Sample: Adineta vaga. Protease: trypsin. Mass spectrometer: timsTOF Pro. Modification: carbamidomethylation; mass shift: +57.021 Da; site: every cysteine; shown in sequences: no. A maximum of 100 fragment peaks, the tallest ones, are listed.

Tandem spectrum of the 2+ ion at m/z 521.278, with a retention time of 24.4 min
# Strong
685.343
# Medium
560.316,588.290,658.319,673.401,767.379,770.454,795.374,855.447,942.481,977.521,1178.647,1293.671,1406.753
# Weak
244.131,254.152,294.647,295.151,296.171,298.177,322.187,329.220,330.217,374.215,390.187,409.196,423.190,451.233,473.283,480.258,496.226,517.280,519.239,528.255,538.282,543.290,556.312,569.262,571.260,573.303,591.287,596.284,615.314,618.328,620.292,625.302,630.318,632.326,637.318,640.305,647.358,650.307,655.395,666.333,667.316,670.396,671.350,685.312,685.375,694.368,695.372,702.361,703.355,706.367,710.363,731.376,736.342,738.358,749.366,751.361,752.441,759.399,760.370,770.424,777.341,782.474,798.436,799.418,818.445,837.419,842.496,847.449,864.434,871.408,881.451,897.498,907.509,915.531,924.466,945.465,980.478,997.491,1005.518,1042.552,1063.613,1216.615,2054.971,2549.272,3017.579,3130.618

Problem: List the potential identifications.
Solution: VSGLPHEFR, probability 0.99

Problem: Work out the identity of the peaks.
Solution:
y2	322.187
y3	451.233
y4	588.290
y4^2+	294.647
y5	685.343
y6	798.436
y7	855.447
y8	942.481
b3	244.131
b6^2+	296.171
y4-17	571.260
y8-18	924.466
b7-18	702.361